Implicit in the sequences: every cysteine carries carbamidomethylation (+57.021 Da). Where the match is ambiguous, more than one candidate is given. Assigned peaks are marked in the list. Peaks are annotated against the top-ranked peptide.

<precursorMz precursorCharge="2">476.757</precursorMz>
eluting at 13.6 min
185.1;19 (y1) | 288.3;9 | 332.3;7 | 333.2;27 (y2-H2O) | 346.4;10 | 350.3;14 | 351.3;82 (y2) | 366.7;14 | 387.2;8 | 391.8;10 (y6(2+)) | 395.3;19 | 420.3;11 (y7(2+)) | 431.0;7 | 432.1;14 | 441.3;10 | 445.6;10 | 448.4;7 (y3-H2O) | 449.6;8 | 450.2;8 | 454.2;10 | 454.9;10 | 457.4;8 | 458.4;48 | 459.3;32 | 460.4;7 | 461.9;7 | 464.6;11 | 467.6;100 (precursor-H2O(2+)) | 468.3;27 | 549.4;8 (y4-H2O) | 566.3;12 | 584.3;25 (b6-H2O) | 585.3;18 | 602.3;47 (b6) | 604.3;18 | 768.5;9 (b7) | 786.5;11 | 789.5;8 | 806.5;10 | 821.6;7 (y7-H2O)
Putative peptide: LGNTTDR(+10.01)R(+10.01)
How sure: medium
Also possible: YGKEEAKK, very low
Another sequence also explains some of the peaks.

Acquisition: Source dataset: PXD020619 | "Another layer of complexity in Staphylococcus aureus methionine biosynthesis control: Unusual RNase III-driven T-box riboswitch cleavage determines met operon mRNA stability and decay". The sample is from Staphylococcus aureus subsp. aureus str. Newman. The proteins were cleaved with trypsin. Fragmentation | CID. Fragments were measured at unit resolution, so match them within 0.5 m/z.